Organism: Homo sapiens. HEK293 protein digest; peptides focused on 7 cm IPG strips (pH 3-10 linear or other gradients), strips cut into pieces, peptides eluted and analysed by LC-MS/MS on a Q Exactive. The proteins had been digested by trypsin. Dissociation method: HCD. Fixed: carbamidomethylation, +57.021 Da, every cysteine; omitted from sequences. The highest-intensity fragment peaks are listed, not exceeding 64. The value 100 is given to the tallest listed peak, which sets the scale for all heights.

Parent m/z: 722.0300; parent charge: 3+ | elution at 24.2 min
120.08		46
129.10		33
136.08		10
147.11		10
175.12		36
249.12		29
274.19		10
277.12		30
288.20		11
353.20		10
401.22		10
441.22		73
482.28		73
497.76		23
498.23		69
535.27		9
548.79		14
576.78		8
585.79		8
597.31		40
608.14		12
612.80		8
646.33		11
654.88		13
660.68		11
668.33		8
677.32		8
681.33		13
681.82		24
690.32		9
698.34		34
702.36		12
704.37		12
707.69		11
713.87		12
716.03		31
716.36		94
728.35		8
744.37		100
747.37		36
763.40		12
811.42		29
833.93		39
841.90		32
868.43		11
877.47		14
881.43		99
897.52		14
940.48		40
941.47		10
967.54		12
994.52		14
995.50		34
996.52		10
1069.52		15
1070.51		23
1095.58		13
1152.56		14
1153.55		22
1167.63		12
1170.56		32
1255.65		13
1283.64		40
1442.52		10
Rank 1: RPEN(+0.98)SLLEETLHFDHAVR, probability 99%
Formula: C94H146N28O31; Precursor mass error: -1.3 ppm; Backbone bonds with an ion: 12 of 17; Source protein: U3 small nucleolar ribonucleoprotein protein MPP10 (MPHOSPH10, O00566); Location: 395-412; Species: Homo sapiens; Order not fixed by the main ion series: R1-N4, S5-L6, H15-A16
Fragment matches:
744.37 y6
881.43 y7
716.36 prec-17^3
441.22 y7^2
482.28 y4
498.23 b4
120.08 imm. F
940.48 b8
1283.64 b11
597.31 y5
833.93 y14^2
175.12 y1
698.34 b6
995.50 b17^2
841.90 b14^2
1170.56 b10
716.03 prec-18^3
811.42 b7
497.76 y8^2
1153.55 b10-17
1069.52 b9
994.52 y8
1152.56 b10-18
1255.65 a11
1095.58 y9
681.33 b6-17
702.36 b12-17^2
274.19 y2
535.27 b9^2
585.79 b10^2
677.32 y11^2
576.78 b10-18^2
668.33 y11-18^2
612.80 y10^2